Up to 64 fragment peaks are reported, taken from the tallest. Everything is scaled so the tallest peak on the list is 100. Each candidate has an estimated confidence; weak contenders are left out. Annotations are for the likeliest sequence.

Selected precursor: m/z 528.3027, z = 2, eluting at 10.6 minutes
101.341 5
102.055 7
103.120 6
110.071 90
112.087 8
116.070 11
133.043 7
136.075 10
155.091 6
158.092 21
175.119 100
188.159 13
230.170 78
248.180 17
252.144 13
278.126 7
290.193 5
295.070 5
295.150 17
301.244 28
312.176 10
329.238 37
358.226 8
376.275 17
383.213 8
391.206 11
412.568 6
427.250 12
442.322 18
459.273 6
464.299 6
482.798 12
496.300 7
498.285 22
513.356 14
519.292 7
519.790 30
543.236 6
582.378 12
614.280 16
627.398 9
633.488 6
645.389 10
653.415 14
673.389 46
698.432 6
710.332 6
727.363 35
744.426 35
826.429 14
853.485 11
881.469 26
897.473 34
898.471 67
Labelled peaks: y1 = 175.12, imm. H = 110.07, cleaved tag = 230.17, b4 = 673.39, b1 = 329.24, y6 = 727.36, b5 = 744.43, parent-NH3²⁺ = 519.79, a1 = 301.24, b6 = 881.47, y1-NH3 = 158.09, b2 = 442.32, y2-NH3 = 295.15, y5 = 614.28, b3 = 513.36, a6 = 853.49, y2 = 312.18, a4 = 645.39, y3 = 383.21, imm. R-NH3 = 112.09, imm. C(cam) = 133.04, parent-H2O²⁺ = 519.29, y6-NH3 = 710.33, y4 = 543.24
Ranking:
#1 [+229.1629]-VLAC[+57.0215]AHR - 0.99
Chemical formula: C42[13C]4H79N14[15N]O11S; Theoretical neutral mass: 1054.5909 Da; Explained intensity: 64%; Precursor neutral mass: 1054.591 Da; Order not shown by the fragments: none

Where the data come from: Source species: Gallus gallus. enzyme=trypsin. Which instrument and fragmentation? Q Exactive Plus and HCD.